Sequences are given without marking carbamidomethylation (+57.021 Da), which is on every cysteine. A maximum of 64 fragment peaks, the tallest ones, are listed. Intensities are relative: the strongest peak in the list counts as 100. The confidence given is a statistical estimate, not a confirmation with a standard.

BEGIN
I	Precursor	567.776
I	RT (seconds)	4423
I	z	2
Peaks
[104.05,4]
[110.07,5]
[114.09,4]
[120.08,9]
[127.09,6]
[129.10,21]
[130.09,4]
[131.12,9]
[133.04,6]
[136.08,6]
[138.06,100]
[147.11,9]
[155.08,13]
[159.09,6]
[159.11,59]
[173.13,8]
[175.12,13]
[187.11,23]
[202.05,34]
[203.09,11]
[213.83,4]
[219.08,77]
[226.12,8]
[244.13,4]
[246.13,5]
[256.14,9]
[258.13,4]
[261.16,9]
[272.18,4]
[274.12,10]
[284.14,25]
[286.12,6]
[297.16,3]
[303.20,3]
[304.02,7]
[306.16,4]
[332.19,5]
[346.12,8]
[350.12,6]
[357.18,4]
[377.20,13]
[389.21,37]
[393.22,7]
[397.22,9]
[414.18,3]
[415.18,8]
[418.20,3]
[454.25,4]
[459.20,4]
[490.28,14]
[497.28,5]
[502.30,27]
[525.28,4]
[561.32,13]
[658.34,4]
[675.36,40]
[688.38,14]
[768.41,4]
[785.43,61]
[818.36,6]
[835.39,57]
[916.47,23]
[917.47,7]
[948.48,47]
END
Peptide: AM[Oxidation]MPWIGANK 99%
Molecular formula: C50H79N13O13S2
Theoretical neutral mass: 1133.5362 Da
Matched intensity: 38%
Cleavages seen: 8 of 9
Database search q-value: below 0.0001
Precursor neutral mass: 1133.537 Da
Ions assigned:
- b2, 219.08
- y7, 785.43
- y4, 389.21
- y5, 502.30
- y8, 916.47
- y1-H2O, 129.10
- y6, 688.38
- b2-CH4SO, 155.08
- internal PWI, 397.22
- y1, 147.11
- y2, 261.16
- internal MPW, 415.18
- y7++, 393.22
- b3-CH4SO, 286.12
- b3, 350.12
- imm. W, 159.09
- y3, 332.19
- y1-NH3, 130.09
- internal PWIGA, 525.28
- y2-NH3, 244.13
- y7-NH3, 768.41
- internal PWIG, 454.25
- imm. M, 104.05
Probably mixed in: SVLCNAIAMR/2 at m/z 567.79, with y1 175.12, b2 187.11, y2 306.16, y3 377.20, y4 490.28, y5 561.32, y6 675.36, y7 835.39, y8 948.48

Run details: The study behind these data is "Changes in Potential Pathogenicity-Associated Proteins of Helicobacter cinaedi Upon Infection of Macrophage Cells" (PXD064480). Species: Helicobacter cinaedi CCUG 18818 = ATCC BAA-847. Conditions of this sample: strain: ATCC BAA-847. Digestion: trypsin. The instrument was Q Exactive HF.